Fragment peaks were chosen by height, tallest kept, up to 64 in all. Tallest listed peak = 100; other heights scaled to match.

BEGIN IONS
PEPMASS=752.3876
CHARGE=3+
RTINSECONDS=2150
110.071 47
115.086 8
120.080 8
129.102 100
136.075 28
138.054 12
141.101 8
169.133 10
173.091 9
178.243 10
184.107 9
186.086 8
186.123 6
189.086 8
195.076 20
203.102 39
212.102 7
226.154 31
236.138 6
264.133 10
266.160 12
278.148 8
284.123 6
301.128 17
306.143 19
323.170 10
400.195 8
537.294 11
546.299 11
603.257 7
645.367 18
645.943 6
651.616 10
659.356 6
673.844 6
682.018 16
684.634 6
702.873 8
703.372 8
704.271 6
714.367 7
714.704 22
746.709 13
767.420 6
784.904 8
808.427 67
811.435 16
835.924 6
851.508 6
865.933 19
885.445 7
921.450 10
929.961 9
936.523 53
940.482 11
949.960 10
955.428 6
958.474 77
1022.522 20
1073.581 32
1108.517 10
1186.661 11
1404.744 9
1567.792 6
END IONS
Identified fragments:
- 958.474: y15^2+
- 808.427: y6
- 936.523: y7
- 110.071: H immonium
- 1073.581: y8
- 226.154: internal-PK
- 136.075: Y immonium
- 1022.522: y16^2+
- 195.076: b2-NH3
- 865.933: y13^2+
- 645.367: y5
- 682.018: y16^3+
- 746.709: precursor-NH3^3+
- 266.160: internal-HK
- 537.294: y8^2+
- 1186.661: y9
- 546.299: y4
- 323.170: b3-NH3
- 921.450: y14-NH3^2+
- 949.960: y15-NH3^2+
- 184.107: a2
- 929.961: y14^2+
- 1404.744: y11
- 186.086: internal-GQ
- 703.372: y11^2+ isotope
- 702.873: y11^2+
- 212.102: b2
- 714.367: y17^3+
- 1567.792: y12
- 186.123: internal-KG
- 659.356: y10^2+
Hits:
* NPKGQYYSMLHKYVNRKE	firm
Mods: none
Molecular formula: C101H155N29O28S
Monoisotopic mass: 2254.1317 Da
Mass error: +4.1 ppm
Intensity explained: 58%
Bonds covered: 14 of 17
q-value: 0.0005
Protein match: Calcium homeostasis modulator protein 6 (CALHM6, Q5R3K3)
Protein positions: 267-284

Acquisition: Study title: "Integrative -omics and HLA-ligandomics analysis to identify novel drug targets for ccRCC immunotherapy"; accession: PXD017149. Sample organism: Homo sapiens. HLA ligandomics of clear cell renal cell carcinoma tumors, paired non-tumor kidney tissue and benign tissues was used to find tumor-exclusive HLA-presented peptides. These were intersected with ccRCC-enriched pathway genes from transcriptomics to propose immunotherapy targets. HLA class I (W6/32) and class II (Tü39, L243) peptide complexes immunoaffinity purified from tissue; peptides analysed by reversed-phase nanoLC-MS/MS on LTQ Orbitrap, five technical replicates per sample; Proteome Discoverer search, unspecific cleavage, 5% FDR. Sample conditions: material: tumor tissue; clinical group: clear cell renal cell carcinoma; extract: HLA class II peptides (Tü39 and L243 immunoprecipitation). Protease digestion: not performed. The measurements used LTQ Orbitrap as the mass spectrometer and HCD for fragmentation.